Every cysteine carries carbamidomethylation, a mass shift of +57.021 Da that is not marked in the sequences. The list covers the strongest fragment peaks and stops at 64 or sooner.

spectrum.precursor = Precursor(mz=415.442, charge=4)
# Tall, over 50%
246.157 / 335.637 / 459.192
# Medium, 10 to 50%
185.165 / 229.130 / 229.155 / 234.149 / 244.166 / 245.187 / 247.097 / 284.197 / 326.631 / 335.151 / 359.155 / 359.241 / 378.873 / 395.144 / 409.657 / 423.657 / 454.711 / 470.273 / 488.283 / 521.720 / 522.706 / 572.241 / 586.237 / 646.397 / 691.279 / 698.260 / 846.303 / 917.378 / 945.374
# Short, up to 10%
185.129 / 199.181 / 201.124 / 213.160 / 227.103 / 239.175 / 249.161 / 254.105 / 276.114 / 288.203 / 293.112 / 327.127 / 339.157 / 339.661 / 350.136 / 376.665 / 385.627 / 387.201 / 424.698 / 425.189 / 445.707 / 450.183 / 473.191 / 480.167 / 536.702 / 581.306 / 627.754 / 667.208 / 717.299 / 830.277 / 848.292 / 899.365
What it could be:
* VLYEMDGVPEELAR + a calcium ion in place of two protons (+37.947 Da) (site open) (low)
Neutral mass: 1657.739 Da
Assigned peaks: y2 (246.157) | y3 (359.241) | y4 (488.283) | b2 (213.160) | b7 (846.303) | b8 (945.374) | y2-NH3 (229.130) | y4-H2O (470.273) | a2 (185.165) | a8 (917.378)

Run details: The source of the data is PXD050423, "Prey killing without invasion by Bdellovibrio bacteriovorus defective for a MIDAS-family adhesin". The sample: organism: Escherichia coli prey with Bdellovibrio bacteriovorus predator; strain: B. bacteriovorus HD100 Δbd0875 on E. coli S17-1; material: empty bdelloplasts enriched by Percoll gradient; genotype: predator deletion of bd0875 (MIDAS adhesin). Proteins were digested with trypsin. MS2 spectra: HCD, acquired on Q Exactive.